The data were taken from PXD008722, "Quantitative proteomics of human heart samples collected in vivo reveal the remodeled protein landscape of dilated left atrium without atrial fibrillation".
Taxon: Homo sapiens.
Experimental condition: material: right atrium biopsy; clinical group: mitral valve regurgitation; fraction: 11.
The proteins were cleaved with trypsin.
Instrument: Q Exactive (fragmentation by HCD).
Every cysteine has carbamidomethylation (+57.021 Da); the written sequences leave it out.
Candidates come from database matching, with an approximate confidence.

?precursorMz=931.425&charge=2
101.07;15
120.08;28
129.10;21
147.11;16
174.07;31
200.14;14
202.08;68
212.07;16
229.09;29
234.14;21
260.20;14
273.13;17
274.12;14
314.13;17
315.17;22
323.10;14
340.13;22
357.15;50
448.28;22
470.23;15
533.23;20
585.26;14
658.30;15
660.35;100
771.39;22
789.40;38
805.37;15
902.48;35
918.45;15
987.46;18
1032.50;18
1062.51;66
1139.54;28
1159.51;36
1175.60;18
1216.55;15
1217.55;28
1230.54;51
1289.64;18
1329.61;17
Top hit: SNIW[+31.9898]VAGDAACFYDIK [0.90]
Theoretical neutral mass: 1860.8352 Da
Matched intensity: 30%
Backbone bonds with an ion: 8 of 15
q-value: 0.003
Source protein: Apoptosis-inducing factor 1, mitochondrial (AIFM1, O95831)
Protein positions: 431-446
Neutral mass: 1860.835 Da
Stretches of unproven order: S1-N2, G7-D8, A9-D14
Annotated peaks: 147.11 -> y1, 260.20 -> y2, 987.46 -> y8, 1159.51 -> y10, 1230.54 -> y11, 1329.61 -> y12, 202.08 -> b2, 315.17 -> b3, 533.23 -> b4, 129.10 -> y1-H2O, 120.08 -> imm(F)